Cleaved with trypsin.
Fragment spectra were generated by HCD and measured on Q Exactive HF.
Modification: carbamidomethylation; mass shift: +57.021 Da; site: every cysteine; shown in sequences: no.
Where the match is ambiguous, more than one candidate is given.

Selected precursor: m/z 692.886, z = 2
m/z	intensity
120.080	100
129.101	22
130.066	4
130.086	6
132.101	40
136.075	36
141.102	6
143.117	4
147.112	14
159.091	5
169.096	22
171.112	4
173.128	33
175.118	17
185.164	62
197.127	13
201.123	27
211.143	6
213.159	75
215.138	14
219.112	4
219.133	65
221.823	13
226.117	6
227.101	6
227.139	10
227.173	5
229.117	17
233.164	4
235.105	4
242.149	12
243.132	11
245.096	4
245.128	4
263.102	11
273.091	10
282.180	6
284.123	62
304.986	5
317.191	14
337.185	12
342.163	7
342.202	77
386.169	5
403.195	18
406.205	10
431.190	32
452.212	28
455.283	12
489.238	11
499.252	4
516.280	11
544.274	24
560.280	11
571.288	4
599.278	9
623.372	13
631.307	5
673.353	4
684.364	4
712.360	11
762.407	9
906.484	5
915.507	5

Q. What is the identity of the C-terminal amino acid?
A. Leucine or isoleucine [L/I].

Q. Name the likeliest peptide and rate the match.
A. IVELPAPADFLSL
ID confidence: very strong

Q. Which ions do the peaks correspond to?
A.
ion	m/z
Imm-F	120.080
y1	132.101
internal PA-CO	141.102
internal PA	169.096
a2	185.164
y2-H2O	201.123
internal LP	211.143
b2	213.159
internal EL-CO	215.138
y2	219.133
internal VE	229.117
internal DF-CO	235.105
internal EL	243.132
internal DF	263.102
internal LPA	282.180
internal PAD	284.123
internal PAPA	337.185
b3	342.202
internal PADF	431.190
internal PAPAD	452.212
b4	455.283
internal PADFL	544.274
internal PAPADF	599.278
b6	623.372
internal PADFLS	631.307
precursor-NH3^2	684.364
y7	762.407
b9	906.484